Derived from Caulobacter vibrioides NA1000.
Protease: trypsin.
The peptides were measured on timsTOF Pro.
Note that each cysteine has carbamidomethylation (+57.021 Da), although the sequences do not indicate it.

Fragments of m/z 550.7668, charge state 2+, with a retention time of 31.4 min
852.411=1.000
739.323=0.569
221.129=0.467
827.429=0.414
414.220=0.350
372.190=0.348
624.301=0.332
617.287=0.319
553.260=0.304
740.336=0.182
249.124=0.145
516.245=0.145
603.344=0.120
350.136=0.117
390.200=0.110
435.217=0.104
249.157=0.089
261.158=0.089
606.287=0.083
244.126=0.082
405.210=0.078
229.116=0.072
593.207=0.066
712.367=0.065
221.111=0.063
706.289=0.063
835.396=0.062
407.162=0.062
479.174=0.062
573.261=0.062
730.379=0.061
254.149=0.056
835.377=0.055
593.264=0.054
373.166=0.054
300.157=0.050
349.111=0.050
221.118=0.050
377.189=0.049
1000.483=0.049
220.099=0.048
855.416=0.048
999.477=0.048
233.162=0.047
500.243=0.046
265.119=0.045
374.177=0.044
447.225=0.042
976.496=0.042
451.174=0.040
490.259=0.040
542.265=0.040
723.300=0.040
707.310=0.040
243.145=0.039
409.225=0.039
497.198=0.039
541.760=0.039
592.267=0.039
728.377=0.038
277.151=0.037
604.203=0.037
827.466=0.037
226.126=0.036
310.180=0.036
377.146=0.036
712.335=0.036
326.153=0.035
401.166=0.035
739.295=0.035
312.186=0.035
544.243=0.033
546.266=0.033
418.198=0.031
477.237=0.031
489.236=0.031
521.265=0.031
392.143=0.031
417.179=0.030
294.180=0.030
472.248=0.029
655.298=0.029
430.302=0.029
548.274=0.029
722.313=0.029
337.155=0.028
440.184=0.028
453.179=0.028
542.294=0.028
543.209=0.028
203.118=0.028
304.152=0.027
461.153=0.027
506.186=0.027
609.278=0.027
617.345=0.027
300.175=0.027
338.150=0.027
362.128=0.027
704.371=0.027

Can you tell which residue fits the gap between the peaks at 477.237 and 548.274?
The difference is 71.037, which corresponds to alanine (A), residue mass 71.037.

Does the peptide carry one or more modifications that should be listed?
No, there is none to report.

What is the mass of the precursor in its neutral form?
(m/z − 1.00728) × 2 = 1099.519 Da.

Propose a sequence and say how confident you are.
  TFLDAYENK [high]

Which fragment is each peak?
261.158 (y2); 390.200 (y3); 553.260 (y4); 624.301 (y5); 739.323 (y6); 852.411 (y7); 999.477 (y8); 500.243 (y8++); 249.124 (b2); 477.237 (b4); 548.274 (b5); 243.145 (y2-H2O); 244.126 (y2-NH3); 372.190 (y3-H2O); 373.166 (y3-NH3); 606.287 (y5-H2O); 722.313 (y6-NH3); 835.377 (y7-NH3); 418.198 (y7-NH3++); 221.129 (a2); 541.760 (prec-H2O++); 229.116 (internal-LD); 300.157 (internal-LDA); 350.136 (internal-DAY); 447.225 (internal-FLDA); 479.174 (internal-DAYE); 542.265 (prec-H2O++ M+1); 1000.483 (y8 M+1)

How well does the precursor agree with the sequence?
Calculated m/z 550.7666 implies an error of +0.4 ppm.